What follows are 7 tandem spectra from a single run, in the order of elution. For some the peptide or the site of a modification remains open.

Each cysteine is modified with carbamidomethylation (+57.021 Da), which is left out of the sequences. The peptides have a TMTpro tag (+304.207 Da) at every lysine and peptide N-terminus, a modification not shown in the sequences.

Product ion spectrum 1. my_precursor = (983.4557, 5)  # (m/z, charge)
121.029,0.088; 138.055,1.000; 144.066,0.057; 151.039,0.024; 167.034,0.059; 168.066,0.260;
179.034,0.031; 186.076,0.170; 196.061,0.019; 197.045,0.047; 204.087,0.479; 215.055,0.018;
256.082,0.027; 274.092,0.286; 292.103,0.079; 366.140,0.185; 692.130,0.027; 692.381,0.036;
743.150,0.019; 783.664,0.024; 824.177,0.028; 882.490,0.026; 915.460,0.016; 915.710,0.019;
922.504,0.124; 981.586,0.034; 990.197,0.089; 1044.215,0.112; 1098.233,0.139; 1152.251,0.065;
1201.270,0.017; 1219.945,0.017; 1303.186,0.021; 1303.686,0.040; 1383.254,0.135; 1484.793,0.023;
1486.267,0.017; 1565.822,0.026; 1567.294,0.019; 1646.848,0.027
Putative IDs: no reliable match

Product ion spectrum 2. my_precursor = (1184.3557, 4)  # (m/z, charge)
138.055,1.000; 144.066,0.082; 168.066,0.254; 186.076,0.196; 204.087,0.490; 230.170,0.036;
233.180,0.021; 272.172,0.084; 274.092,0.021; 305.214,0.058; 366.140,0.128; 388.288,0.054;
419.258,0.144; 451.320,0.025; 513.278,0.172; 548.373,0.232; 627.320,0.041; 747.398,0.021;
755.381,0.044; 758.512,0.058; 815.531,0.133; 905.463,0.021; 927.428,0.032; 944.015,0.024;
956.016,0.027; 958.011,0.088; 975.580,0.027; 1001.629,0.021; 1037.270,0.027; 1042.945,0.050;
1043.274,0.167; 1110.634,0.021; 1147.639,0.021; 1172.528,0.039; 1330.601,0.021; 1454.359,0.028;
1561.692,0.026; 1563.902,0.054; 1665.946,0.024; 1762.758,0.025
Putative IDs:
* KLHINHNNLTESVGPLPK with an N-glycan of about 1810 Da, composition not settled, taking the precursor as the M+1 isotope peak [0.90]
Assignments:
138.055,1.000 [HexNAc fragment oxonium]; 144.066,0.082 [HexNAc fragment oxonium]; 168.066,0.254 [HexNAc-2H2O oxonium]; 186.076,0.196 [HexNAc-H2O oxonium]; 204.087,0.490 [HexNAc oxonium]; 230.170,0.036 [?];
233.180,0.021 [?]; 272.172,0.084 [?]; 274.092,0.021 [?]; 305.214,0.058 [cleaved tag]; 366.140,0.128 [HexHexNAc oxonium]; 388.288,0.054 [?];
419.258,0.144 [?]; 451.320,0.025 [y1]; 513.278,0.172 [?]; 548.373,0.232 [y2]; 627.320,0.041 [?]; 747.398,0.021 [?];
755.381,0.044 [?]; 758.512,0.058 [y4]; 815.531,0.133 [y5]; 905.463,0.021 [?]; 927.428,0.032 [?]; 944.015,0.024 [?];
956.016,0.027 [?]; 958.011,0.088 [?]; 975.580,0.027 [?]; 1001.629,0.021 [y7]; 1037.270,0.027 [?]; 1042.945,0.050 [Y1^3];
1043.274,0.167 [Y1^3+i]; 1110.634,0.021 [Y2^3]; 1147.639,0.021 [?]; 1172.528,0.039 [?]; 1330.601,0.021 [?]; 1454.359,0.028 [?];
1561.692,0.026 [?]; 1563.902,0.054 [Y1^2]; 1665.946,0.024 [?]; 1762.758,0.025 [?]

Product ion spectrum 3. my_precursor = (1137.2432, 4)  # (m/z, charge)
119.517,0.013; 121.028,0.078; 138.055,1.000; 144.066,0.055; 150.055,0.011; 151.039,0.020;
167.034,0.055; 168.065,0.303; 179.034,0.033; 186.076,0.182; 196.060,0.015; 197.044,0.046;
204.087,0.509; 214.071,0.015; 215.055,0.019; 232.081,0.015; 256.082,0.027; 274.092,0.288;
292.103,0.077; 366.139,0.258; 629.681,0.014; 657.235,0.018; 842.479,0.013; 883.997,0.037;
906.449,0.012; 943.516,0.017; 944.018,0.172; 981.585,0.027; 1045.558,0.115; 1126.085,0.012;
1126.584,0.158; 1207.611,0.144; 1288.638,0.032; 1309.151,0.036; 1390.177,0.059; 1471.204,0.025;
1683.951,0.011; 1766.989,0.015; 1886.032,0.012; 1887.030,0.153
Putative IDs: no peptide assigned

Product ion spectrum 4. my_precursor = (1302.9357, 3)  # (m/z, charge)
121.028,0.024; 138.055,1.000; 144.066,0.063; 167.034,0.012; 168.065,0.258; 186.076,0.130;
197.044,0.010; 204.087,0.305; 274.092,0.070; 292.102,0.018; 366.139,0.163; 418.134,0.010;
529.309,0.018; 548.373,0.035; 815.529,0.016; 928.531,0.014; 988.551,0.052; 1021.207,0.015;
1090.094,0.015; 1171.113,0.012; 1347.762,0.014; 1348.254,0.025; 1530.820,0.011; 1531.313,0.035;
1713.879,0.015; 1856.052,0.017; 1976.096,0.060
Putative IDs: no reliable match

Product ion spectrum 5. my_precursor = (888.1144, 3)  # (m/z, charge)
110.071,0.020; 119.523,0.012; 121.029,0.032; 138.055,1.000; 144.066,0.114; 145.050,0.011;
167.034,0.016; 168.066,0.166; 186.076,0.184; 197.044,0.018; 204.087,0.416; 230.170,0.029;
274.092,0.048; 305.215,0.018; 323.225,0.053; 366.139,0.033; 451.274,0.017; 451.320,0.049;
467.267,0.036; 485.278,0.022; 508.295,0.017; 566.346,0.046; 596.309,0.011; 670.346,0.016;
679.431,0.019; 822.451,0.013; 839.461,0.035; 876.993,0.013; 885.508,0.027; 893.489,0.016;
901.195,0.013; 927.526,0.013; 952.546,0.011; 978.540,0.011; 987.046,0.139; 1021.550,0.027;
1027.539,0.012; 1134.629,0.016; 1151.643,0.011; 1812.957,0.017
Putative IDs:
* N[Glycan:HexNAc2Hex3]VTAQICIDK [0.90]
Assignments:
110.071,0.020 [?]; 119.523,0.012 [?]; 121.029,0.032 [?]; 138.055,1.000 [HexNAc fragment oxonium]; 144.066,0.114 [HexNAc fragment oxonium]; 145.050,0.011 [?];
167.034,0.016 [?]; 168.066,0.166 [HexNAc-2H2O oxonium]; 186.076,0.184 [HexNAc-H2O oxonium]; 197.044,0.018 [?]; 204.087,0.416 [HexNAc oxonium]; 230.170,0.029 [?];
274.092,0.048 [?]; 305.215,0.018 [cleaved tag]; 323.225,0.053 [?]; 366.139,0.033 [HexHexNAc oxonium]; 451.274,0.017 [?]; 451.320,0.049 [y1];
467.267,0.036 [?]; 485.278,0.022 [?]; 508.295,0.017 [?]; 566.346,0.046 [y2]; 596.309,0.011 [?]; 670.346,0.016 [?];
679.431,0.019 [y3]; 822.451,0.013 [?]; 839.461,0.035 [y4]; 876.993,0.013 [?]; 885.508,0.027 [Y0^2]; 893.489,0.016 [?];
901.195,0.013 [?]; 927.526,0.013 [?]; 952.546,0.011 [y5]; 978.540,0.011 [?]; 987.046,0.139 [Y1^2]; 1021.550,0.027 [?];
1027.539,0.012 [?]; 1134.629,0.016 [?]; 1151.643,0.011 [y7]; 1812.957,0.017 [?]

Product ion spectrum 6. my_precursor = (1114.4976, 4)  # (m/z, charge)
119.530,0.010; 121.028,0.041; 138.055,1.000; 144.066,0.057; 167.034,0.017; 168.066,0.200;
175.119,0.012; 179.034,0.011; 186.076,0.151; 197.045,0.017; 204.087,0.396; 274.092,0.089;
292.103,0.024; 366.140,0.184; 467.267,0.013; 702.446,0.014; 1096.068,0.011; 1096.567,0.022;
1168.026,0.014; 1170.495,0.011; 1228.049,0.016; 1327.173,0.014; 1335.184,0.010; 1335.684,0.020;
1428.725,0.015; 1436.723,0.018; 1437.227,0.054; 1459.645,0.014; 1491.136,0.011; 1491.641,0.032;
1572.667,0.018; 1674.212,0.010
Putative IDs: none found

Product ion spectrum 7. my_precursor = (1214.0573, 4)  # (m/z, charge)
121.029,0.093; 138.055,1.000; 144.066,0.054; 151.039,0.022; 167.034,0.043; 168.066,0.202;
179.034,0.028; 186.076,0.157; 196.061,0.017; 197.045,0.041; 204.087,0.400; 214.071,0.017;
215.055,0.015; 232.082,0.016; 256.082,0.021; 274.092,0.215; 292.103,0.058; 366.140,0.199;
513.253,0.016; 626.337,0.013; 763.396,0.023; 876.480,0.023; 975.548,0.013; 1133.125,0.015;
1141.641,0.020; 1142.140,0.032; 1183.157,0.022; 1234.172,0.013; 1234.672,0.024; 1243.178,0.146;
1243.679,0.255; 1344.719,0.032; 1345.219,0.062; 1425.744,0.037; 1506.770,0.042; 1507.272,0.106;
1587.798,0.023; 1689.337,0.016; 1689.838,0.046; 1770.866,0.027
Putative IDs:
* NSFN[Glycan:HexNAc5Hex6NeuAc2]ISNLLVLHLSHNR via the M+1 peak [0.90]
Assignments:
121.029,0.093 [?]; 138.055,1.000 [HexNAc fragment oxonium]; 144.066,0.054 [HexNAc fragment oxonium]; 151.039,0.022 [?]; 167.034,0.043 [?]; 168.066,0.202 [HexNAc-2H2O oxonium];
179.034,0.028 [?]; 186.076,0.157 [HexNAc-H2O oxonium]; 196.061,0.017 [?]; 197.045,0.041 [?]; 204.087,0.400 [HexNAc oxonium]; 214.071,0.017 [?];
215.055,0.015 [?]; 232.082,0.016 [?]; 256.082,0.021 [?]; 274.092,0.215 [NeuAc-H2O oxonium]; 292.103,0.058 [NeuAc oxonium]; 366.140,0.199 [HexHexNAc oxonium];
513.253,0.016 [y4]; 626.337,0.013 [y5]; 763.396,0.023 [y6]; 876.480,0.023 [y7]; 975.548,0.013 [y8]; 1133.125,0.015 [?];
1141.641,0.020 [Y0^2]; 1142.140,0.032 [Y0^2+i]; 1183.157,0.022 [?]; 1234.172,0.013 [?]; 1234.672,0.024 [?]; 1243.178,0.146 [Y1^2];
1243.679,0.255 [Y1^2+i]; 1344.719,0.032 [Y2^2]; 1345.219,0.062 [Y2^2+i]; 1425.744,0.037 [Y3^2]; 1506.770,0.042 [Y4^2]; 1507.272,0.106 [Y4^2+i];
1587.798,0.023 [Y5^2]; 1689.337,0.016 [?]; 1689.838,0.046 [?]; 1770.866,0.027 [?]

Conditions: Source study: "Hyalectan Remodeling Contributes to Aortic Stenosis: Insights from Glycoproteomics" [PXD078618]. The biological material was derived from Homo sapiens. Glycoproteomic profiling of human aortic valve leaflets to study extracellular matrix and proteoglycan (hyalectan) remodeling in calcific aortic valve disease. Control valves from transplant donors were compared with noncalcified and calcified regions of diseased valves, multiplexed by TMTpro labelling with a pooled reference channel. Recorded for this sample: material: aortic valve leaflet; extract: guanidine HCl extract, glycopeptide enriched (HILIC-Z); multiplexed groups: control valve, noncalcified and calcified regions of diseased valve, pooled reference. Digested with trypsin. The mass spectrometer used was Orbitrap Ascend, with HCD as the fragmentation method.